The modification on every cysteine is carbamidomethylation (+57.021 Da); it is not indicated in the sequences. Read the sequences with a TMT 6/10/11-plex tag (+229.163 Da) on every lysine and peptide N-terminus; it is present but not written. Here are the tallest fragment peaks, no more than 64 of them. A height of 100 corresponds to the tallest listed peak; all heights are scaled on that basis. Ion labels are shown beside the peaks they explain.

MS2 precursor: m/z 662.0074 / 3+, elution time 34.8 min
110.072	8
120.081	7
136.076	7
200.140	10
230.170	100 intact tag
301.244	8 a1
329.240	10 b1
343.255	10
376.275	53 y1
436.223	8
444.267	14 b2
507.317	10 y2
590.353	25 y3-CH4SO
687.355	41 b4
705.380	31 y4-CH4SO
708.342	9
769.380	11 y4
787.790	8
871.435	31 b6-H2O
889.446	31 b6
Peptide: VDQDTTVQVDM[Oxidation]MK - fairly confident; else VDQDTTVQVDMM[Oxidation]K - doubtful
The doubt is over which residue is modified.
Monoisotopic mass: 1983.0059 Da; Mass error: -2.8 ppm; Explained intensity: 84%; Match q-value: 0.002; Precursor neutral mass: 1983.000 Da; Order not fixed by the main ion series: Q3-D4, V7-V9, D10-M11

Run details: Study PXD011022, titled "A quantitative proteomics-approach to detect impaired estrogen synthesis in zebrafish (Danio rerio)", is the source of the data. In terms of species, the sample is from Danio rerio. Recorded for this sample: material: testis; time: 21 days exposure. Cleavage enzyme: trypsin. The instrument was Q Exactive.